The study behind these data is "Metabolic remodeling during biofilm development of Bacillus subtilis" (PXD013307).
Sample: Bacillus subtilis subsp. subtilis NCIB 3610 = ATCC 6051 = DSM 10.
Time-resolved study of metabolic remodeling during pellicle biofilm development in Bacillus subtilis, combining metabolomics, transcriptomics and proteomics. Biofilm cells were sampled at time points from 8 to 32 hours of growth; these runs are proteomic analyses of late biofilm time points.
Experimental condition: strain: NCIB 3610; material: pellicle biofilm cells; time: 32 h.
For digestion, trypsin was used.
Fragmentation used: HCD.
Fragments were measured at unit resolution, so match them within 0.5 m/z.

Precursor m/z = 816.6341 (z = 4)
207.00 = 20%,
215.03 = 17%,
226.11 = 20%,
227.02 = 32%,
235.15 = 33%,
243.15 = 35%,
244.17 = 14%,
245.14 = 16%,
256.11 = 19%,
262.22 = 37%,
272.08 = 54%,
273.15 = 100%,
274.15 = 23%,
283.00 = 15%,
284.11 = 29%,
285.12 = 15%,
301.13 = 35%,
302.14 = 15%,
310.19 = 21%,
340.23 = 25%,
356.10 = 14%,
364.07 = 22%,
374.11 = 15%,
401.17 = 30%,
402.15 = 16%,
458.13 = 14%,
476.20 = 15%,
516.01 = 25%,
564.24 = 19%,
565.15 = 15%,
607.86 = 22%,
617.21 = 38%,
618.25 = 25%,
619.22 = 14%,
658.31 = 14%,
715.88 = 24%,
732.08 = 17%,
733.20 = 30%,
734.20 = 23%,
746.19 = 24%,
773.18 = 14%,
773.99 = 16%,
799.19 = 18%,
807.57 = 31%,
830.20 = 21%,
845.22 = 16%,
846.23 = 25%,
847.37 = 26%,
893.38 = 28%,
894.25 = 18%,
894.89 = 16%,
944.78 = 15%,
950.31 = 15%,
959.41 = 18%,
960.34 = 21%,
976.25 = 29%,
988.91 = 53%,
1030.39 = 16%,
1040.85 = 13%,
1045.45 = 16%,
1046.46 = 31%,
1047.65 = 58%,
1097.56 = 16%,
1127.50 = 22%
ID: NWDEEGNLLNKYEIDTDSPHFEILESR - near certain, 99%
Modified residues: none
Chemical formula: C143H211N37O51
Monoisotopic mass: 3262.5055 Da
Precursor error: +0.6 ppm
Intensity explained: 38%
Protein: Immunity protein YwqK (ywqK, P96723)
Ion assignments: 245.14 is y2-NH3, 262.22 is y2, 273.15 is a2, 283.00 is b2-H2O, 284.11 is b2-NH3, 301.13 is b2, 374.11 is y3-NH3 or y6++, 516.01 is y13+++ or y8++, 564.24 is y9++, 607.86 is y10++, 617.21 is y5, 715.88 is y12++, 746.19 is y6, 773.18 is y13++, 830.20 is y14++, 845.22 is b7, 893.38 is y7, 894.25 is y7 iso1, 894.89 is y15++, 950.31 is y24+++, 976.25 is y16++, 1030.39 is y8, 1127.50 is y9